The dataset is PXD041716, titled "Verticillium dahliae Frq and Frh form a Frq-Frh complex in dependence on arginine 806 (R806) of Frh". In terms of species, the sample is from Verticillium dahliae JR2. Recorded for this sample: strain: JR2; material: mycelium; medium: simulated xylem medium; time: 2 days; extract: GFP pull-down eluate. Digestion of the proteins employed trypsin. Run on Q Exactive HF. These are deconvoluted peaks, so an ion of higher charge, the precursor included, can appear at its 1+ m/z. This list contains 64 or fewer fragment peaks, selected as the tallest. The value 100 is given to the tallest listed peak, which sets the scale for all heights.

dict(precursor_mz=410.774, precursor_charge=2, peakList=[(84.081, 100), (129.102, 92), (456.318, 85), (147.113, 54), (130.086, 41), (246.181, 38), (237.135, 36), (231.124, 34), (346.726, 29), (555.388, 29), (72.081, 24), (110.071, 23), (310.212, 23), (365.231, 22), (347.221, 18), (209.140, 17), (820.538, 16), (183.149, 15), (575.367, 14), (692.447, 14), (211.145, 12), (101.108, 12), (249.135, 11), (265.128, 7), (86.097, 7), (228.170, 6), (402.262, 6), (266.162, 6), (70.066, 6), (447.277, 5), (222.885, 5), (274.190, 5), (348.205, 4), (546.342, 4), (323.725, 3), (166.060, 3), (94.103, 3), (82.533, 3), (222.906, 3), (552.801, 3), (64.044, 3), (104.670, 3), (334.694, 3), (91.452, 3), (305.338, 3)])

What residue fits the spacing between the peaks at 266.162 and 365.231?
Delta = 99.069; match: valine (V) (residue mass 99.068).

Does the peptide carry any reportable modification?
Nope.

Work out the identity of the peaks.
147.113 y1 +K; 246.181 y2 +V; 456.318 y4 +PI; 555.388 y5 +V; 692.447 y6 +H; 346.726 y6^2+; 266.162 b2 +KH; 365.231 b3 +V; 575.367 b5 +PI; 129.102 y1-H2O; 130.086 y1-NH3; 228.170 y2-H2O; 249.135 b2-NH3; 347.221 b3-H2O; 348.205 b3-NH3; 101.108 a1; 402.262 p-NH3^2+; 820.538 p; 183.149 internal PI-CO; 209.140 internal HV-CO; 211.145 internal PI; 237.135 internal HV; 310.212 internal VPI; 70.066 Imm-P; 72.081 Imm-V; 84.081 Imm-K-NH3; 86.097 Imm-L/I; 110.071 Imm-H

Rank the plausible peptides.
1) KHVPIVK (confidence 99%)